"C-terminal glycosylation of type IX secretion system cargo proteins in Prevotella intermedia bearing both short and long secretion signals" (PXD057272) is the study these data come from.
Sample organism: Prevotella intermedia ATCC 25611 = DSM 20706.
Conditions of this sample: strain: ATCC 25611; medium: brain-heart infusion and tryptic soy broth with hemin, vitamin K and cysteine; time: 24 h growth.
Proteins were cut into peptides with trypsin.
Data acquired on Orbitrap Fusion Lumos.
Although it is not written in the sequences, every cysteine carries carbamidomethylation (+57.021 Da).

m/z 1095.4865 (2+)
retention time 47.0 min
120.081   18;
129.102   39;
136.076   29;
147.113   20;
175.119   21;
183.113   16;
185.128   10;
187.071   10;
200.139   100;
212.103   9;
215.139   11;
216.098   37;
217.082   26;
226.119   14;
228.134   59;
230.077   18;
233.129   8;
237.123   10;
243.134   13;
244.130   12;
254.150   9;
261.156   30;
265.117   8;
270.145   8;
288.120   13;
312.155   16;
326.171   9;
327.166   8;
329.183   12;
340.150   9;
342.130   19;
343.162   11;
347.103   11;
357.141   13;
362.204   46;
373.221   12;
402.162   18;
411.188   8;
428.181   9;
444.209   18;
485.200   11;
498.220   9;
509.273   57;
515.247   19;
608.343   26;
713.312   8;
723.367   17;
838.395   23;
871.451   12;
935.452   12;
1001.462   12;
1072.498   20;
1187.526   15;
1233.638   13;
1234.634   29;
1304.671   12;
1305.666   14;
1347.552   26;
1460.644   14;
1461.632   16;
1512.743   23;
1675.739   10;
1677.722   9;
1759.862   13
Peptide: NITDASQLCDAYDDVFTNK [99%]
Chemical formula: C92H140N24O36S
Error: +0.1 ppm
Intensity explained: 66%
Cleavages seen: 16 of 18
Peak identities: y1 (147.113), y2 (261.156), y3 (362.204), y4 (509.273), y5 (608.343), y6 (723.367), y7 (838.395), y8 (1001.462), y9 (1072.498), y10 (1187.526), y11 (1347.552), y12 (1460.644), y14 (1675.739), b2 (228.134), b3 (329.183), b4 (444.209), b5 (515.247), y1-H2O (129.102), y2-NH3 (244.130), b3-NH3 (312.155), b5-NH3 (498.220), b7-NH3 (713.312), a2 (200.139), int DA (187.071), int IT (215.139), int SQ (216.098), int TD (217.082), int TDA (288.120), int CDA (347.103), int DASQ (402.162), immonium F (120.081), immonium Y (136.076)